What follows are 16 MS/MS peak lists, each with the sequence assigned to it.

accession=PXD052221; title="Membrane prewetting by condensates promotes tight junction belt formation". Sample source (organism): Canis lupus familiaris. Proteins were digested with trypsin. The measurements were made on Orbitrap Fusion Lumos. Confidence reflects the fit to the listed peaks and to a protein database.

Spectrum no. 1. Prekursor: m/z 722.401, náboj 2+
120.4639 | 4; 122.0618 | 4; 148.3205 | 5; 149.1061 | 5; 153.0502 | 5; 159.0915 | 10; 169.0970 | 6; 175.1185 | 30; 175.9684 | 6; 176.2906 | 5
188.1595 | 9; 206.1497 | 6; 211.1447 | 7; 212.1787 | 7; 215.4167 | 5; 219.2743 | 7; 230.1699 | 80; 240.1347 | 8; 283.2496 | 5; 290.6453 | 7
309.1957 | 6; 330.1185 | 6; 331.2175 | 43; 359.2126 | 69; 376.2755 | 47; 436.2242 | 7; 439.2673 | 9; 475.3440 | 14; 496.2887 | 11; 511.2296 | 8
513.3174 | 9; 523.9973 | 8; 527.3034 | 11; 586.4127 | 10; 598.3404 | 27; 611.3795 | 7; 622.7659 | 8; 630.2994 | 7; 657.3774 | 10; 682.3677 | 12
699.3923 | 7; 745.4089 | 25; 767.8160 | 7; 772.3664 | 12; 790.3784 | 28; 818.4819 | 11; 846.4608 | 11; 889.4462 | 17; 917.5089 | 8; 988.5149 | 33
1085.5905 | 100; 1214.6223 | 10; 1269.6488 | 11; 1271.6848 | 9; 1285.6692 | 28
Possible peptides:
* [TMT6plex]-EPAAFWGPLAR: firm
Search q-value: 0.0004
Explained peaks: 159.0915 W immonium | 169.0970 int PA | 175.1185 y1 | 211.1447 int PL | 230.1699 tag ion | 240.1347 int PAA | 331.2175 a1 | 359.2126 b1 | 439.2673 y4-NH3 | 496.2887 y5-NH3 | 513.3174 y5 | 527.3034 b3 | 598.3404 b4 | 630.2994 int PAAFWG | 682.3677 y6-NH3 | 699.3923 y6 | 745.4089 b5 | 846.4608 y7 | 917.5089 y8 | 988.5149 b7 | 1085.5905 y10

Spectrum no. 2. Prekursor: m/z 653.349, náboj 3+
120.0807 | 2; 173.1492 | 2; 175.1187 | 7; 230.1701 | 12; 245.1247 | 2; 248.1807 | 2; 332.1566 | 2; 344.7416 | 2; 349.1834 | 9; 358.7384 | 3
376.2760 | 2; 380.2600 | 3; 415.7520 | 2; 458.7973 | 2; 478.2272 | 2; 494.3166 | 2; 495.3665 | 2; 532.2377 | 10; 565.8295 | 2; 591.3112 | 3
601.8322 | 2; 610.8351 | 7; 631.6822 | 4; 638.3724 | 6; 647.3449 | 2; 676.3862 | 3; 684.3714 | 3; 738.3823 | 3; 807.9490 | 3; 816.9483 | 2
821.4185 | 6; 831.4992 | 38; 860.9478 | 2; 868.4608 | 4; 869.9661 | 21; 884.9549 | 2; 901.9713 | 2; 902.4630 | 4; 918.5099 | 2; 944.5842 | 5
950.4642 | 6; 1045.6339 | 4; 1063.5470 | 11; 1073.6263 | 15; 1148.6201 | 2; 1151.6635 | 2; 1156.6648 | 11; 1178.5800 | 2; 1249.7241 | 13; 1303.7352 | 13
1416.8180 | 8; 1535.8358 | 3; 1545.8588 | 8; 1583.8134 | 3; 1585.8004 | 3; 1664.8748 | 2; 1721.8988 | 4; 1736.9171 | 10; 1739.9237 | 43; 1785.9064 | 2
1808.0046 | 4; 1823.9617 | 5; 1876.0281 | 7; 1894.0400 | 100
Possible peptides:
* [TMT6plex]-EK[TMT6plex]DIEM[Oxidation]FLESSR: firm
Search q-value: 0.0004
Explained peaks: 120.0807 F immonium | 175.1187 y1 | 230.1701 tag ion | 245.1247 y2-NH3 | 332.1566 y3-NH3 | 349.1834 y3 | 358.7384 b2 2+ | 478.2272 y4 | 591.3112 y5 | 601.8322 b6-H2O 2+ | 610.8351 b6 2+ | 647.3449 parent-H2O 3+ | 684.3714 b7 2+ | 738.3823 y6 | 821.4185 y7-CH4SO | 831.4992 b3 | 944.5842 b4 | 950.4642 y8-CH4SO | 1045.6339 a5 | 1063.5470 y9-CH4SO | 1073.6263 b5 | 1156.6648 b6-CH4SO | 1303.7352 b7-CH4SO | 1416.8180 b8-CH4SO | 1535.8358 y11-CH4SO | 1545.8588 b9-CH4SO

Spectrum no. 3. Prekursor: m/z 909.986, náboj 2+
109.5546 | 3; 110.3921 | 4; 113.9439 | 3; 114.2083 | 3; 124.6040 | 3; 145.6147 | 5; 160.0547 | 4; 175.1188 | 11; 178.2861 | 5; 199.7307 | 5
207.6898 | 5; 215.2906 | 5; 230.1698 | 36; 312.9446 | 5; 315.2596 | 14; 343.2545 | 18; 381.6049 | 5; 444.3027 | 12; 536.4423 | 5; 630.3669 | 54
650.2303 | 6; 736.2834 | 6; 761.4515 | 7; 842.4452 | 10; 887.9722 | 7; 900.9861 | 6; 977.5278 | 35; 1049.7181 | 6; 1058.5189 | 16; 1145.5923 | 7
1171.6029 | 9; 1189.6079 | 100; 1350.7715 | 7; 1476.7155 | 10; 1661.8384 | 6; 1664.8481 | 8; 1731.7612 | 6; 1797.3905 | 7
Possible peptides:
* [TMT6plex]-LTADPDSEIATTSLR: firm
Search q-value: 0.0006
Explained peaks: 175.1188 y1 | 230.1698 tag ion | 315.2596 a1 | 343.2545 b1 | 444.3027 b2 | 630.3669 b4 | 761.4515 y7 | 842.4452 b6 | 900.9861 parent-H2O 2+ | 977.5278 y9 | 1058.5189 b8 | 1171.6029 b9 | 1189.6079 y11 | 1476.7155 y14

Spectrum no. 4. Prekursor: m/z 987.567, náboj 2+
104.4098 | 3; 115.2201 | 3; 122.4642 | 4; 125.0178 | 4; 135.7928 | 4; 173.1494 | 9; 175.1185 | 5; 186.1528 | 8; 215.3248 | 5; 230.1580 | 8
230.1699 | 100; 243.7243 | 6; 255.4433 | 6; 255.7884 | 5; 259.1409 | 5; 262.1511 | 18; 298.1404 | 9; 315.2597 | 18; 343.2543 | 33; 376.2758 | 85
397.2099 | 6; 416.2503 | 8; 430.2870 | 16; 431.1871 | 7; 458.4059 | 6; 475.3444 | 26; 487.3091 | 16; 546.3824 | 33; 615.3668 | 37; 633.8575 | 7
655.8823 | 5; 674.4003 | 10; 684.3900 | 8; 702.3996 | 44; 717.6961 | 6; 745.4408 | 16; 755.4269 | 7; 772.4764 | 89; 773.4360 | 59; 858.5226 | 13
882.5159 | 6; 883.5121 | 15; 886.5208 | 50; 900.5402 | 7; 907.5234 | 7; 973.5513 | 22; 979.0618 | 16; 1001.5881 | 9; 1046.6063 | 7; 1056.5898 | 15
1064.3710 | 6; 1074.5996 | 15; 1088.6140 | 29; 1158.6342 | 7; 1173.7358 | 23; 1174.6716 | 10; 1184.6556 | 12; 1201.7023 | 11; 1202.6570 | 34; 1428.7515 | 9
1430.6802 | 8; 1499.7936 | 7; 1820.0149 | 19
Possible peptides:
* [TMT6plex]-LSGQSAISTQPEAVK[TMT6plex]: firm
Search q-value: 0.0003; Species: Canis lupus
Explained peaks: 230.1699 tag ion | 298.1404 int PEA | 315.2597 a1 | 343.2543 b1 | 376.2758 y1 | 397.2099 int PEAV | 430.2870 b2 | 475.3444 y2 | 487.3091 b3 | 546.3824 y3 | 615.3668 b4 | 674.4003 a5 | 684.3900 b5-H2O | 702.3996 b5 | 745.4408 a6 | 755.4269 b6-H2O | 772.4764 y5 | 773.4360 b6 | 858.5226 a7 | 883.5121 y6-NH3 | 886.5208 b7 | 900.5402 y6 | 973.5513 b8 | 979.0618 parent-NH3 2+ | 1001.5881 y7 | 1046.6063 a9 | 1056.5898 b9-H2O | 1074.5996 b9 | 1088.6140 y8 | 1174.6716 a10 | 1184.6556 b10-H2O | 1201.7023 y9 | 1202.6570 b10 | 1428.7515 b12 | 1499.7936 b13

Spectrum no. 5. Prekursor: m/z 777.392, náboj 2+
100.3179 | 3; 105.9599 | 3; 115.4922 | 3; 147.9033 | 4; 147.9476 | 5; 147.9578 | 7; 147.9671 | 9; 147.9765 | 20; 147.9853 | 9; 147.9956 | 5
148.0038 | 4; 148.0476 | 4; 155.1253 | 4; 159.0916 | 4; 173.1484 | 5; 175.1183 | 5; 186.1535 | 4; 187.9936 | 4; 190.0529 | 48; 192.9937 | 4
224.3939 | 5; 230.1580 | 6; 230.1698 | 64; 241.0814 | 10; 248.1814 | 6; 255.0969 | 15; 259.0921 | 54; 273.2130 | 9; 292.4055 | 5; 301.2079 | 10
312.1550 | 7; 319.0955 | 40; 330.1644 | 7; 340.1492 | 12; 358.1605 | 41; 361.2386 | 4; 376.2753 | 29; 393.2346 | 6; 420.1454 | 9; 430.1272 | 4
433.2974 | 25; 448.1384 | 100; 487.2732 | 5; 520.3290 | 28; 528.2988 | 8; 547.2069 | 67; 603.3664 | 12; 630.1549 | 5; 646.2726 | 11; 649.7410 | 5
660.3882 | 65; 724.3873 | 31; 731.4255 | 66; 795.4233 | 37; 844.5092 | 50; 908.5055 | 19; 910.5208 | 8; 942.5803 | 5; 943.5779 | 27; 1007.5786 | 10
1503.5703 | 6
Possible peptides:
* [Acetyl]-M[Oxidation]EEVVIAGM[Oxidation]SGK[TMT6plex]: firm
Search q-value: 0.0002
Explained peaks: 190.0529 b1 | 230.1698 tag ion | 241.0814 int EE-H2O | 255.0969 b2-CH4SO | 259.0921 int EE | 319.0955 b2 | 340.1492 int EEV-H2O | 358.1605 int EEV | 376.2753 y1 | 420.1454 a3 | 430.1272 b3-H2O | 433.2974 y2 | 448.1384 b3 | 520.3290 y3 | 547.2069 b4 | 603.3664 y4-CH4SO | 646.2726 b5 | 660.3882 y5-CH4SO | 724.3873 y5 | 731.4255 y6-CH4SO | 795.4233 y6 | 844.5092 y7-CH4SO | 908.5055 y7 | 943.5779 y8-CH4SO | 1007.5786 y8

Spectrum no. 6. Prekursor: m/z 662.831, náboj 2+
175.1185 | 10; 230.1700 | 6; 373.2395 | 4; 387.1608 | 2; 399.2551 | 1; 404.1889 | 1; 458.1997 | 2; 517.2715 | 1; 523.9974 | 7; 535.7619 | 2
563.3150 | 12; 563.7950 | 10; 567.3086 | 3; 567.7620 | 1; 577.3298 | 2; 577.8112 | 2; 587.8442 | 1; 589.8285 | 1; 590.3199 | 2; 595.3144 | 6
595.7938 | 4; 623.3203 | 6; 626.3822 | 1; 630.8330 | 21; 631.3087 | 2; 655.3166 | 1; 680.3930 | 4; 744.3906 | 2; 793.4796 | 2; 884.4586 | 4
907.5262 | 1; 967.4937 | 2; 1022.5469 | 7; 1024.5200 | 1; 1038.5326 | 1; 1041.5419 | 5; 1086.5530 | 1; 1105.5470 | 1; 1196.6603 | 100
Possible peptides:
* [TMT6plex]-M[Oxidation]NGM[Oxidation]LLNDR: good
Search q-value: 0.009
Explained peaks: 175.1185 y1 | 230.1700 tag ion | 387.1608 y3-NH3 | 404.1889 y3 | 517.2715 y4 | 630.8330 parent-CH4SO 2+ | 631.3087 b4-CH4SO | 744.3906 b5-CH4SO | 884.4586 y8-CH4SO

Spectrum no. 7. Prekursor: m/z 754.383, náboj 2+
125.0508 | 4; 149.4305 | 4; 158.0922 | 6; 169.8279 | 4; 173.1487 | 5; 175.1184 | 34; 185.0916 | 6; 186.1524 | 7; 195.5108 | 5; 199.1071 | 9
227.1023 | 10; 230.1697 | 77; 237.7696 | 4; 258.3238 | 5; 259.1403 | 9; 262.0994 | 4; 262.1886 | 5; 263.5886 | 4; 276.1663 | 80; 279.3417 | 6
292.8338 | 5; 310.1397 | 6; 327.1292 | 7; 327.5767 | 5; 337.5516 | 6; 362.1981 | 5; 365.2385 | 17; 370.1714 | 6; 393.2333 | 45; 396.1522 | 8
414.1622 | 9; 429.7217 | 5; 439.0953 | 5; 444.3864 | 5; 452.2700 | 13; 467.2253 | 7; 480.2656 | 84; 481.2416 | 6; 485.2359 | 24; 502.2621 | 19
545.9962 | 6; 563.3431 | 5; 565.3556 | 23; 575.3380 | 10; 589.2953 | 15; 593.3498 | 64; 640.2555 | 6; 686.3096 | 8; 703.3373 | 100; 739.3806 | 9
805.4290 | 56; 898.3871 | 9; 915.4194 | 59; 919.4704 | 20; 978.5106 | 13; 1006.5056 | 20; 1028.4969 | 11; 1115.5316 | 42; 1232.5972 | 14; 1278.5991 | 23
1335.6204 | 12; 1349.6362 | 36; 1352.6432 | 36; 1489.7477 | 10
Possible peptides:
* [TMT6plex]-YSLPDNSPETR: firm
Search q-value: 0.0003
Explained peaks: 158.0922 y1-NH3 | 175.1184 y1 | 185.0916 int SP | 199.1071 int PE-CO | 227.1023 int PE | 230.1697 tag ion | 259.1403 y2-NH3 | 276.1663 y2 | 327.1292 int PDN | 365.2385 a1 | 393.2333 b1 | 414.1622 int PDNS | 452.2700 a2 | 480.2656 b2 | 485.2359 y4-NH3 | 502.2621 y4 | 565.3556 a3 | 575.3380 b3-H2O | 589.2953 y5 | 593.3498 b3 | 640.2555 int PDNSPE | 686.3096 y6-NH3 | 703.3373 y6 | 805.4290 b5 | 898.3871 y8-NH3 | 915.4194 y8 | 919.4704 b6 | 978.5106 a7 | 1006.5056 b7 | 1028.4969 y9 | 1115.5316 y10 | 1232.5972 b9

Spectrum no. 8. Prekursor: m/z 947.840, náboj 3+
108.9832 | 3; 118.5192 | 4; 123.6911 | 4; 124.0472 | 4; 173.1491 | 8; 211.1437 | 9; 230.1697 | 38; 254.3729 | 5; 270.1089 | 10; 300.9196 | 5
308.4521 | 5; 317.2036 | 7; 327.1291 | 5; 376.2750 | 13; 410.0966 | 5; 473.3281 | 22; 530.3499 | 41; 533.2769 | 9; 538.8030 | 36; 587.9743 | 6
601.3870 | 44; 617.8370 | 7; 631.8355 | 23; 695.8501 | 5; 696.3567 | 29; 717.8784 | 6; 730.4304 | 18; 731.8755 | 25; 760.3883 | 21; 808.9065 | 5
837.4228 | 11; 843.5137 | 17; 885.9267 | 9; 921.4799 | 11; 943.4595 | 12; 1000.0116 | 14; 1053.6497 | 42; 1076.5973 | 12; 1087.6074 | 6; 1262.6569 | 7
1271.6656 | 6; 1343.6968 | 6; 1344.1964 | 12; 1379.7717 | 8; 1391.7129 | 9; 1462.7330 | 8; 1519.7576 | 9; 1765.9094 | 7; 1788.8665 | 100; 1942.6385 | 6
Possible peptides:
* [TMT6plex]-SSEAK[TMT6plex]DGEEAGPGDPLLEAGPK[TMT6plex]: firm
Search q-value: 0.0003; Species: Canis lupus
Explained peaks: 211.1437 int PL | 230.1697 tag ion | 270.1089 int PGD | 317.2036 b1 | 327.1291 int GPGD | 376.2750 y1 | 473.3281 y2 | 530.3499 y3 | 533.2769 b3 | 538.8030 b6 2+ | 601.3870 y4 | 631.8355 b8 2+ | 696.3567 b9 2+ | 730.4304 y5 | 731.8755 b10 2+ | 760.3883 b11 2+ | 808.9065 b12 2+ | 837.4228 b13 2+ | 843.5137 y6 | 885.9267 b14-H2O 2+ | 943.4595 b15 2+ | 1000.0116 b16 2+ | 1053.6497 y8 | 1076.5973 b6 | 1262.6569 b8 | 1379.7717 y12 | 1391.7129 b9 | 1462.7330 b10 | 1519.7576 b11 | 1765.9094 y16 | 1788.8665 b14

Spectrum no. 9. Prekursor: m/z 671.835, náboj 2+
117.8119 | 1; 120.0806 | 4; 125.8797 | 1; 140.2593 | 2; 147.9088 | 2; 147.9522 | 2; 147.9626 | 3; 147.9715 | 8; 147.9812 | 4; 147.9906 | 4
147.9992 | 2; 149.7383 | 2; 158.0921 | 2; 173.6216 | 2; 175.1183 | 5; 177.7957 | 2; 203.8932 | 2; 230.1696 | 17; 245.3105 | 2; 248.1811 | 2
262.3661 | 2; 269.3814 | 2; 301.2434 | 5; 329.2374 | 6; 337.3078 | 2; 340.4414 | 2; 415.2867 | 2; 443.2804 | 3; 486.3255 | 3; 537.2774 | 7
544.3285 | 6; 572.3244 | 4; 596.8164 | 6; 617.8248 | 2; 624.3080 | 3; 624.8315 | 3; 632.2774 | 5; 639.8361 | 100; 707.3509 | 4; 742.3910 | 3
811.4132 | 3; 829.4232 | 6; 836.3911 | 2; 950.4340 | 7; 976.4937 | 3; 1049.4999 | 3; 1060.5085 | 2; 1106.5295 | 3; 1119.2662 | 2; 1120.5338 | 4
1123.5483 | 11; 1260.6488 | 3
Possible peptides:
* [TMT6plex]-VNEM[Oxidation]SSFQR: firm
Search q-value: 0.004; Species: Canis lupus
Explained peaks: 120.0806 F immonium | 158.0921 y1-NH3 | 175.1183 y1 | 230.1696 tag ion | 301.2434 a1 | 329.2374 b1 | 415.2867 a2 | 443.2804 b2 | 537.2774 y4 | 544.3285 a3 | 572.3244 b3 | 624.3080 y5 | 639.8361 parent-CH4SO 2+ | 742.3910 b5-CH4SO | 829.4232 b6-CH4SO | 836.3911 y7-CH4SO | 950.4340 y8-CH4SO | 976.4937 b7-CH4SO

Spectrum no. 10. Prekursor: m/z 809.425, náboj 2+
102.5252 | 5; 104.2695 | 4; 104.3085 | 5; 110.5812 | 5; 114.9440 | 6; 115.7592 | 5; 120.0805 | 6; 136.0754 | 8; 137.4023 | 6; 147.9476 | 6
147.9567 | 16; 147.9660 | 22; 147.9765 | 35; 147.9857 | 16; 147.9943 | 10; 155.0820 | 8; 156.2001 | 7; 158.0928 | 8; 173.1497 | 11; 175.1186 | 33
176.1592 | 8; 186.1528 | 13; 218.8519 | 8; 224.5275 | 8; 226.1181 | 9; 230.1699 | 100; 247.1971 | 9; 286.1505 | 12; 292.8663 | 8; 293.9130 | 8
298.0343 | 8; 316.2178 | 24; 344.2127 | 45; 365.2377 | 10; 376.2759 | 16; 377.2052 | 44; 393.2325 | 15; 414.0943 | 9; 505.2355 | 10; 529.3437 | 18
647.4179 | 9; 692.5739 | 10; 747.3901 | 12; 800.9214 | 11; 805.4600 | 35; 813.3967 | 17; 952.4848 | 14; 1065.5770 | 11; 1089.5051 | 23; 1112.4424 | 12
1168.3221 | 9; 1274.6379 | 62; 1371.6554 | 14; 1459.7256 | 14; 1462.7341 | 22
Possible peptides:
* [TMT6plex]-NPQEDFELIQR: good
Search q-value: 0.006; Species: Canis lupus
Explained peaks: 120.0805 F immonium | 158.0928 y1-NH3 | 175.1186 y1 | 230.1699 tag ion | 286.1505 y2-NH3 | 316.2178 a1 | 344.2127 b1 | 529.3437 y4 | 800.9214 parent-NH3 2+ | 805.4600 y6 | 813.3967 b5 | 1089.5051 b7 | 1274.6379 y10

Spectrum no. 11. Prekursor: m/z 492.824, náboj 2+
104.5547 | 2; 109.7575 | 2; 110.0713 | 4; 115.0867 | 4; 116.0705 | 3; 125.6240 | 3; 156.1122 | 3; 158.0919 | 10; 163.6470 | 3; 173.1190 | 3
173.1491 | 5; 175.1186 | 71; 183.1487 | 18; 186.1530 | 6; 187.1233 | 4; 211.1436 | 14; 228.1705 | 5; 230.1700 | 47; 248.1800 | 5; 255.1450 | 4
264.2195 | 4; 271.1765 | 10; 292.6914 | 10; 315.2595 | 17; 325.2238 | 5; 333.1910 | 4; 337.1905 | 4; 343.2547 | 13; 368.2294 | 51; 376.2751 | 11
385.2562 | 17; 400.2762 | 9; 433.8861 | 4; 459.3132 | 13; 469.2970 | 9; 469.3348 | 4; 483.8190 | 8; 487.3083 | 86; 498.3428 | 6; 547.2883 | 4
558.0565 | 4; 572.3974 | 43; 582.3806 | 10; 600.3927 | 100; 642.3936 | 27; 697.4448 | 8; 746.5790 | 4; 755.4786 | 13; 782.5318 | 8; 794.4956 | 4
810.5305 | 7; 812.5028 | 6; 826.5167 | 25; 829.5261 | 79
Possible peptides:
* [TMT6plex]-LGSIPLR: firm
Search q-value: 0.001
Explained peaks: 158.0919 y1-NH3 | 175.1186 y1 | 183.1487 int IP-CO | 211.1436 int IP | 230.1700 tag ion | 271.1765 y2-NH3 | 315.2595 a1 | 343.2547 b1 | 368.2294 y3-NH3 | 385.2562 y3 | 400.2762 b2 | 459.3132 a3 | 469.2970 b3-H2O | 483.8190 parent-H2O 2+ | 487.3083 b3 | 498.3428 y4 | 572.3974 a4 | 582.3806 b4-H2O | 600.3927 b4 | 642.3936 y6 | 697.4448 b5 | 782.5318 a6 | 810.5305 b6

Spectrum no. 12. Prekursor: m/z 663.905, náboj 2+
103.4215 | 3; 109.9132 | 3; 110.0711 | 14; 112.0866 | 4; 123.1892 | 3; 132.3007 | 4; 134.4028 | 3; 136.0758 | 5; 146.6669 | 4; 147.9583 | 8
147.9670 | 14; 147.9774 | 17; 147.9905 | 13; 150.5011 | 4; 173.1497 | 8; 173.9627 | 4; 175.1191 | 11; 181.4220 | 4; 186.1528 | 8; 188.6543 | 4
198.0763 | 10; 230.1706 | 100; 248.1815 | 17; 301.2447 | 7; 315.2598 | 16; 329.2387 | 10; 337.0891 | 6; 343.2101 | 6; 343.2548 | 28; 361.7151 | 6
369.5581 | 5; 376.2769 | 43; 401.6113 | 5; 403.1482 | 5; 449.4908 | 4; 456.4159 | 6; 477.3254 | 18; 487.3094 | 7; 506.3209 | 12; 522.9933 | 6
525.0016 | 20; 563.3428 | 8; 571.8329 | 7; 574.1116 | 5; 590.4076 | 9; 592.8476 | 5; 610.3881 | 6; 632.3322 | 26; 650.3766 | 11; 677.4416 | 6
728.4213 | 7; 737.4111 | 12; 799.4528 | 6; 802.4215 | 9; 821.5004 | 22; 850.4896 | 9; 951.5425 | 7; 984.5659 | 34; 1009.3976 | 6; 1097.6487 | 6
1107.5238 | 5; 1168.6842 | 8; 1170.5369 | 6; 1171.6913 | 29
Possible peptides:
* [TMT6plex]-LYGSSLTK[TMT6plex]: firm
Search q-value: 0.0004; Species: Canis lupus
Explained peaks: 136.0758 Y immonium | 230.1706 tag ion | 315.2598 a1 | 343.2548 b1 | 376.2769 y1 | 477.3254 y2 | 506.3209 b2 | 563.3428 b3 | 590.4076 y3 | 650.3766 b4 | 677.4416 y4 | 737.4111 b5 | 821.5004 y6 | 850.4896 b6 | 951.5425 b7 | 984.5659 y7

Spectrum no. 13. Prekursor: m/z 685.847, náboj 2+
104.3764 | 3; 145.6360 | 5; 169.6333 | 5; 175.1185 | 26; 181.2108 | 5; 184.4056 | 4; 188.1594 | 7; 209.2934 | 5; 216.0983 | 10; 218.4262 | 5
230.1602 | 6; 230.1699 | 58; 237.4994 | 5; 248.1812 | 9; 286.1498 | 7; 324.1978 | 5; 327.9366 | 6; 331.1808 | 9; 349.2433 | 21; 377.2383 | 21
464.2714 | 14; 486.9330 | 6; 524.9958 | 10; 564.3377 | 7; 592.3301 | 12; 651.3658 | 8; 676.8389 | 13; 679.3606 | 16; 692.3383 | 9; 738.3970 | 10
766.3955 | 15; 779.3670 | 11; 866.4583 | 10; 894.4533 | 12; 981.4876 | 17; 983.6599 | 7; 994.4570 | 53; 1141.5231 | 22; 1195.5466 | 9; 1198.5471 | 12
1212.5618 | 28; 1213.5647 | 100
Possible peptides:
* [TMT6plex]-FSQSSQSSQR: firm
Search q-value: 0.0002
Explained peaks: 175.1185 y1 | 216.0983 int SQ | 230.1699 tag ion | 286.1498 y2-NH3 | 349.2433 a1 | 377.2383 b1 | 464.2714 b2 | 564.3377 a3 | 592.3301 b3 | 651.3658 a4 | 676.8389 parent-H2O 2+ | 679.3606 b4 | 692.3383 y6 | 738.3970 a5 | 766.3955 b5 | 779.3670 y7 | 866.4583 a6 | 894.4533 b6 | 981.4876 b7 | 994.4570 y9

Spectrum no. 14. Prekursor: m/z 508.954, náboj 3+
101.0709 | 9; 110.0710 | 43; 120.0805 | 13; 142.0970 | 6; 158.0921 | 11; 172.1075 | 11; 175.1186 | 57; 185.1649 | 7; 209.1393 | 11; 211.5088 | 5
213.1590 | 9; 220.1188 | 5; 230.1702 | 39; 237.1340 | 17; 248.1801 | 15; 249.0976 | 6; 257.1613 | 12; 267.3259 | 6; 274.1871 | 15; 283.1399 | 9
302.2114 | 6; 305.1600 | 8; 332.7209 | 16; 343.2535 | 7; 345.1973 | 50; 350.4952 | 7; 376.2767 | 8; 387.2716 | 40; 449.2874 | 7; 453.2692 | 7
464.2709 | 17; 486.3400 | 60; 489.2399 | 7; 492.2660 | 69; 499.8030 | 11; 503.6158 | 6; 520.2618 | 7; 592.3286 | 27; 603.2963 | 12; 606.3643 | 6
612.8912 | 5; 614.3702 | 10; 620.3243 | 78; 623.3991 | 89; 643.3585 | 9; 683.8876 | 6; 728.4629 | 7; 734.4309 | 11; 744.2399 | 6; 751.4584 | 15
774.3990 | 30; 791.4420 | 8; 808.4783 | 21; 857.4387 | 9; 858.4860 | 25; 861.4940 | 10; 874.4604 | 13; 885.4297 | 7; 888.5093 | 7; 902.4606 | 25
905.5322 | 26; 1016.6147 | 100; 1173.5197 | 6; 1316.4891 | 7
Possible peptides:
* [TMT6plex]-DFQPGQHVIVR: firm
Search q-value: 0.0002
Explained peaks: 101.0709 Q immonium | 110.0710 H immonium | 120.0805 F immonium | 158.0921 y1-NH3 | 175.1186 y1 | 185.1649 int VI-CO | 209.1393 int HV-CO | 213.1590 int VI | 230.1702 tag ion | 237.1340 int HV | 257.1613 y2-NH3 | 274.1871 y2 | 283.1399 int QPG | 345.1973 b1 | 387.2716 y3 | 449.2874 int HVIV | 453.2692 y8 2+ | 464.2709 a2 | 486.3400 y4 | 492.2660 b2 | 520.2618 b7 2+ | 592.3286 a3 | 603.2963 b3-NH3 | 620.3243 b3 | 623.3991 y5 | 734.4309 y6-NH3 | 751.4584 y6 | 774.3990 b5 | 808.4783 y7 | 874.4604 a6 | 885.4297 b6-NH3 | 888.5093 y8-NH3 | 902.4606 b6 | 905.5322 y8

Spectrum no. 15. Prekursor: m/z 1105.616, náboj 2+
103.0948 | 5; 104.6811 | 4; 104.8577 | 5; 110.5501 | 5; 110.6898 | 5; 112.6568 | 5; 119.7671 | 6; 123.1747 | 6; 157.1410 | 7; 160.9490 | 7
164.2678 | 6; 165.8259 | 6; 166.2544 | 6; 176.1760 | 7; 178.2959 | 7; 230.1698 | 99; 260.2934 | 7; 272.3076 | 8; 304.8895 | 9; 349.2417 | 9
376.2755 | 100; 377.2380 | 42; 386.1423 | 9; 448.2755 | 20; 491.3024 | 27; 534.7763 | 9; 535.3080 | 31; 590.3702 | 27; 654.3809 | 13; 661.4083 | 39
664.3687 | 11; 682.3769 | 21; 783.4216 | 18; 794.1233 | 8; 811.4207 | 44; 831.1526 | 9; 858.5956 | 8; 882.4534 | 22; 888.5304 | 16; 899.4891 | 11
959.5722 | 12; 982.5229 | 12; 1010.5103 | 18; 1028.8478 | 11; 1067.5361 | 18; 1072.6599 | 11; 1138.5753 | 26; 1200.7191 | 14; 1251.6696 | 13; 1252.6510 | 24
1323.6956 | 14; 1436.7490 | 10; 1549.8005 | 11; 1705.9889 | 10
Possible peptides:
* [TMT6plex]-FASFEAQGALANIAVDK[TMT6plex]: firm
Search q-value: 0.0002
Explained peaks: 230.1698 tag ion | 349.2417 a1 | 376.2755 y1 | 377.2380 b1 | 448.2755 b2 | 491.3024 y2 | 535.3080 b3 | 590.3702 y3 | 654.3809 a4 | 661.4083 y4 | 664.3687 b4-H2O | 682.3769 b4 | 783.4216 a5 | 811.4207 b5 | 882.4534 b6 | 888.5304 y6 | 959.5722 y7 | 982.5229 a7 | 1010.5103 b7 | 1067.5361 b8 | 1072.6599 y8 | 1138.5753 b9 | 1200.7191 y10 | 1251.6696 b10 | 1436.7490 b12

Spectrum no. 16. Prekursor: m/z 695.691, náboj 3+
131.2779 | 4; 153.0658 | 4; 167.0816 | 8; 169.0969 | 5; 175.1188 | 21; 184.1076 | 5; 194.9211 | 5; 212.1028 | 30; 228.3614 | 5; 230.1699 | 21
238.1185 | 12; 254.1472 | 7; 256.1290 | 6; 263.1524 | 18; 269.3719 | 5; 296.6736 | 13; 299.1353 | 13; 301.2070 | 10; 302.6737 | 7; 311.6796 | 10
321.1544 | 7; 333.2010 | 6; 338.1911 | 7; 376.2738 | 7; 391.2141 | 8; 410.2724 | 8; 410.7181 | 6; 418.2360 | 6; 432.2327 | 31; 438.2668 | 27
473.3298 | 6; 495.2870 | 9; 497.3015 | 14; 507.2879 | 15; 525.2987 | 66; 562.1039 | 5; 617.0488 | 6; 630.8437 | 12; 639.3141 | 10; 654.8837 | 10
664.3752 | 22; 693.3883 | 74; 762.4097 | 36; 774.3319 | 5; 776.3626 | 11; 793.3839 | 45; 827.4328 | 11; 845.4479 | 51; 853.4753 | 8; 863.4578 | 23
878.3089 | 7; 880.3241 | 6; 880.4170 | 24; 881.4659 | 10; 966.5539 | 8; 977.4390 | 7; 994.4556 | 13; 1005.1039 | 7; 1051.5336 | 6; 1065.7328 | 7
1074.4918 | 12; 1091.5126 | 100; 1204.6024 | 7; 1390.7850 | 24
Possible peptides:
* [TMT6plex]-AHSPASTLPNSPGSTFER: firm
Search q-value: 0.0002
Explained peaks: 169.0969 int PA | 175.1188 y1 | 184.1076 int PN-CO | 212.1028 int PN | 230.1699 tag ion | 238.1185 int SPA-H2O | 254.1472 b3-H2O 2+ | 256.1290 int SPA | 263.1524 b3 2+ | 299.1353 int PNS | 301.2070 b1 | 302.6737 b4-H2O 2+ | 311.6796 b4 2+ | 338.1911 b5-H2O 2+ | 410.2724 a2 | 432.2327 b7-H2O 2+ | 438.2668 b2 | 497.3015 a3 | 507.2879 b3-H2O | 525.2987 b3 | 639.3141 y5 | 693.3883 b5 | 762.4097 b6-H2O | 776.3626 y7-NH3 | 793.3839 y7 | 853.4753 a7 | 863.4578 b7-H2O | 880.4170 y8 | 881.4659 b7 | 977.4390 y9-NH3 | 994.4556 y9 | 1074.4918 y10-NH3 | 1091.5126 y10 | 1204.6024 y11